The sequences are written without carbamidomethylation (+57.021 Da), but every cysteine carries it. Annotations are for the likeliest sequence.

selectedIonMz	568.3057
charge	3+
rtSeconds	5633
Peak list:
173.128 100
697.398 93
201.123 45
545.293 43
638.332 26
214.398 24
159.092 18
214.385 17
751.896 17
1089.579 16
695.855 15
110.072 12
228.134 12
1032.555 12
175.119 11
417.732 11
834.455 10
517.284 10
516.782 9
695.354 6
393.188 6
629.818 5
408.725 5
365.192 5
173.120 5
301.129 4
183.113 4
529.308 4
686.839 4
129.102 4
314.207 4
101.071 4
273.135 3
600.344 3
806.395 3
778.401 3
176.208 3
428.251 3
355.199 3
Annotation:
  175.119 y1 +R
  529.308 y5
  600.344 y6 +A
  697.398 y7 +P
  834.455 y8 +H
  417.732 y8++
  1032.555 y10 +PT
  516.782 y10++
  1089.579 y11 +G
  545.293 y11++
  638.332 y12++ +W
  695.354 y13++ +N
  751.896 y14++ +L
  201.123 b2 +TV
  314.207 b3 +L
  428.251 b4 +N
  408.725 y8-H2O++
  629.818 y12-NH3++
  686.839 y13-NH3++
  183.113 b2-H2O
  173.128 a2
  228.134 LN internal
  273.135 NW-CO internal
  301.129 NW internal
  355.199 SGPI internal
  393.188 GPTH internal
  110.072 Imm-H
  159.092 Imm-W
  517.284 y10++ isotope
Ranked matches: {"TVLNWGPTHPASGPIR": 0.99}
Mods: none | Molecular formula: C77H119N23O21 | Theoretical neutral mass: 1701.8951 Da | Mass error: +0.1 ppm | Matched intensity: 86% | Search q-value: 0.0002 | Measured neutral mass: 1701.895 Da

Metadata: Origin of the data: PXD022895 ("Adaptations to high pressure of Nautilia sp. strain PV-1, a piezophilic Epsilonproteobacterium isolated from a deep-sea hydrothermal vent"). The sample was prepared from Nautilia sp. PV-1. Digestion: trypsin. Which instrument? Q Exactive HF.